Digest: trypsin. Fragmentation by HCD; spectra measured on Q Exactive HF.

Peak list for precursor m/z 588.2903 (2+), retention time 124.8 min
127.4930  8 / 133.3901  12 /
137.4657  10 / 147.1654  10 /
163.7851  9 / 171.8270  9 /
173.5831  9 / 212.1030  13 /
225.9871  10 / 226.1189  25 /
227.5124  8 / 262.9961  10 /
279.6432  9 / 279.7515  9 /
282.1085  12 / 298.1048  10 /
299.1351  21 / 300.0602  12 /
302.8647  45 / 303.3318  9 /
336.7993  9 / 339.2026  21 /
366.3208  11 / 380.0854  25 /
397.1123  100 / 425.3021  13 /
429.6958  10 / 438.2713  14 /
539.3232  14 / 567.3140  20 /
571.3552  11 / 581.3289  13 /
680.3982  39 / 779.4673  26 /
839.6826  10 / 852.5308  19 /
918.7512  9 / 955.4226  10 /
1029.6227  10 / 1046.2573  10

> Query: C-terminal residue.
Serine, i.e. S.

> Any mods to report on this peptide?
Yes, specifically phosphorylation on S10.

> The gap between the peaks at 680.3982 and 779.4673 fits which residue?
Observed 99.0691, residue mass 99.0684, matched to valine (V).

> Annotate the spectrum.
- y2, 300.06
- y3, 397.11
- b4, 438.27
- b5, 567.31
- b6, 680.40
- b7, 779.47
- y3-H3PO4, 299.14
- y3-NH3, 380.09
- a5, 539.32
- internal PQL, 339.20
- internal PQLEI, 581.33

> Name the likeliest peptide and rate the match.
VPQLEIVPNS[Phospho]
Probability correct: 99%